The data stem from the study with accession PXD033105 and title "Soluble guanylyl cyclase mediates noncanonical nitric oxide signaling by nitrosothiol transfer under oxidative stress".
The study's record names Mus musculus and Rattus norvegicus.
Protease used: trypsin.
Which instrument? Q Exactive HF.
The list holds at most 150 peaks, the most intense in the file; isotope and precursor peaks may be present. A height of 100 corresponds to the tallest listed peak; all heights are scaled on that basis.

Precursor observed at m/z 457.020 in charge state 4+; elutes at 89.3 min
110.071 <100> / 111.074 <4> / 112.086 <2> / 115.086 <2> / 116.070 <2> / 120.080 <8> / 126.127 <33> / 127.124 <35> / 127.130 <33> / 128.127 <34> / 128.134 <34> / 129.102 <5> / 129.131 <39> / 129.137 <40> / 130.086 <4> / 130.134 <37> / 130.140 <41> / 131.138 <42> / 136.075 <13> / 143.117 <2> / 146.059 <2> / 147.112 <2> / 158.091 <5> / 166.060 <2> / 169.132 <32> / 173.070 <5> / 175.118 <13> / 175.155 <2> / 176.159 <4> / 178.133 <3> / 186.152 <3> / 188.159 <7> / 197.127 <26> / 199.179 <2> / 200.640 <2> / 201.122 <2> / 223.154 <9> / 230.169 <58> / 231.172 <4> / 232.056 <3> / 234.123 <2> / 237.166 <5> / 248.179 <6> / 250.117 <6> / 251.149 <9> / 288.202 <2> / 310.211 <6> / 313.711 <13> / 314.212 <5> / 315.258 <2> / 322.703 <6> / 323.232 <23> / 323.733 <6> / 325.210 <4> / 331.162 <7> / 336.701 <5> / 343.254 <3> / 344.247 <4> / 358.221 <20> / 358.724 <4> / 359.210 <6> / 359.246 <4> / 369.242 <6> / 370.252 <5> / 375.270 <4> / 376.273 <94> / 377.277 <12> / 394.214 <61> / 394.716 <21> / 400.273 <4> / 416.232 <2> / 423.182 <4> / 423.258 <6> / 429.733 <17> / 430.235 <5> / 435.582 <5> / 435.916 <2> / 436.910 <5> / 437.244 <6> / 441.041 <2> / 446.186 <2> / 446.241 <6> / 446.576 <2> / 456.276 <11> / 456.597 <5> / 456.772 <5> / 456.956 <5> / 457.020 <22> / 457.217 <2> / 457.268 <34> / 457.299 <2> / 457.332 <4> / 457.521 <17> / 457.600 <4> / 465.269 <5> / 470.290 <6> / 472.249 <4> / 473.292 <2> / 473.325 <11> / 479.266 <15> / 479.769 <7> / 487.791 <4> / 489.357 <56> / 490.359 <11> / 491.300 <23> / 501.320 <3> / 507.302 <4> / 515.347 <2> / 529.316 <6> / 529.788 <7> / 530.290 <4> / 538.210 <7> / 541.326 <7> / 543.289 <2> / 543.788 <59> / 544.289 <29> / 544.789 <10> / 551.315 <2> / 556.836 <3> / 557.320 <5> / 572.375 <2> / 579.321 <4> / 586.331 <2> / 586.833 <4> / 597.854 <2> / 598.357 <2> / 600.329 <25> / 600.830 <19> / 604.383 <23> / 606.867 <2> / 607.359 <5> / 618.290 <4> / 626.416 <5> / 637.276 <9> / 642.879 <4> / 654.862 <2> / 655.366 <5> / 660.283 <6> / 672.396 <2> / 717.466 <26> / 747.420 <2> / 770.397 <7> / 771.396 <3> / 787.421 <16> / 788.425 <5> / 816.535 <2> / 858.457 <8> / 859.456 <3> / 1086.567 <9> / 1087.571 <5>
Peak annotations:
110.071: immonium H
111.074: immonium H 13C
112.086: immonium R-NH3
126.127: reporter ion
127.124: reporter ion
127.130: reporter ion
128.127: reporter ion
128.134: reporter ion
129.131: reporter ion
129.137: reporter ion
130.134: reporter ion
130.140: reporter ion
131.138: reporter ion
223.154: internal LH-CO
230.169: cleaved tag
231.172: cleaved tag 13C
251.149: internal LH
313.711: y3^2
314.212: y3^2 13C
336.701: b4^2
359.246: y1-NH3
370.252: y4^2
376.273: y1
377.277: y1 13C
394.214: b5^2
394.716: b5^2 13C
429.733: b6^2
430.235: b6^2 13C
446.241: b10^3
446.576: b10^3 13C
457.020: prec^4
457.268: prec^4 13C
457.521: prec^4 13C2
470.290: b2-NH3
479.266: b7^2
479.769: b7^2 13C
489.357: y2
490.359: y2 13C
541.326: b3-NH3
543.788: b8^2
544.289: b8^2 13C
544.789: b8^2 13C2
600.329: b9^2
600.830: b9^2 13C
626.416: y3
655.366: b4-NH3
672.396: b4
770.397: b5-NH3
771.396: b5-NH3 13C
787.421: b5
788.425: b5 13C
858.457: b6
859.456: b6 13C
1086.567: b8
1087.571: b8 13C
Possible identities:
1) (tmt)-RTANDAVELHIK(tmt), confident
Mods: a TMT 6/10/11-plex tag on the N-terminus and a TMT 6/10/11-plex tag on K12; Formula: C74[13C]8H139N21[15N]2O23; Monoisotopic mass: 1824.0623 Da; Share of listed intensity explained: 69%; Bond coverage: 8 of 11